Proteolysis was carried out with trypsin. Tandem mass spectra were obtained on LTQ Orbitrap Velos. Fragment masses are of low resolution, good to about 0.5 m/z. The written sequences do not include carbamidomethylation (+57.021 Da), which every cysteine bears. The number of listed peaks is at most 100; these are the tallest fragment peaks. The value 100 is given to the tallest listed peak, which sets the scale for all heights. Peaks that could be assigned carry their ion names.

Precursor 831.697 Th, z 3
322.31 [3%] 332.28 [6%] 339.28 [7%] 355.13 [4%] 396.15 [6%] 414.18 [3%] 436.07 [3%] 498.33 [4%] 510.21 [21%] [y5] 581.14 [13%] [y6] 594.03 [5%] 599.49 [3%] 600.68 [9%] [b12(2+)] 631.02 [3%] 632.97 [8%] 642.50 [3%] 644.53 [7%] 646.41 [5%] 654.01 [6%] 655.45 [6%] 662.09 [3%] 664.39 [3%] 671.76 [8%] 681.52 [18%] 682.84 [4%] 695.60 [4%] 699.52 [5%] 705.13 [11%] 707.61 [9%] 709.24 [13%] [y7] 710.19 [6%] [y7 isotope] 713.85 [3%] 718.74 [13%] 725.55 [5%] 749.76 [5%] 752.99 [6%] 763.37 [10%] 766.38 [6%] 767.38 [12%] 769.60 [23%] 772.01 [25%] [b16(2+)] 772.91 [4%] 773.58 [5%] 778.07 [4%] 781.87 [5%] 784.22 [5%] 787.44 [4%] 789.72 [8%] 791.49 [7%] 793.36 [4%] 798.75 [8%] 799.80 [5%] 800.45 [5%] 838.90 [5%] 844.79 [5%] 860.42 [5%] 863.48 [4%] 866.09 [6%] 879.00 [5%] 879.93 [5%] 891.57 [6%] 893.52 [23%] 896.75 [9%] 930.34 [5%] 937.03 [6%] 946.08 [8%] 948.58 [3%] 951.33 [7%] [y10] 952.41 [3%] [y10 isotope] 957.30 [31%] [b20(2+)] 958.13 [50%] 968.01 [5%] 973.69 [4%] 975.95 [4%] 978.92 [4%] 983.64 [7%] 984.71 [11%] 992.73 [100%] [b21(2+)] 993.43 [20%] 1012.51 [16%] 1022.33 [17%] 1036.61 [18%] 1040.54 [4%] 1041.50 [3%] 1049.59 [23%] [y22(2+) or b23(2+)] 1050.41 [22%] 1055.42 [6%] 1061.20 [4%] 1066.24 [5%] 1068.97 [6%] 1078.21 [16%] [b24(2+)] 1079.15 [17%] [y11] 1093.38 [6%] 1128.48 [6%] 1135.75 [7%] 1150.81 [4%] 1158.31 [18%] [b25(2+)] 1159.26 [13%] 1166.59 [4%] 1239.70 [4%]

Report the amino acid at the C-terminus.
Cysteine, i.e. C.

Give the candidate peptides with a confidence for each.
{"IGPQHAATNATHAGSQGGQQAGGGCC": 0.99}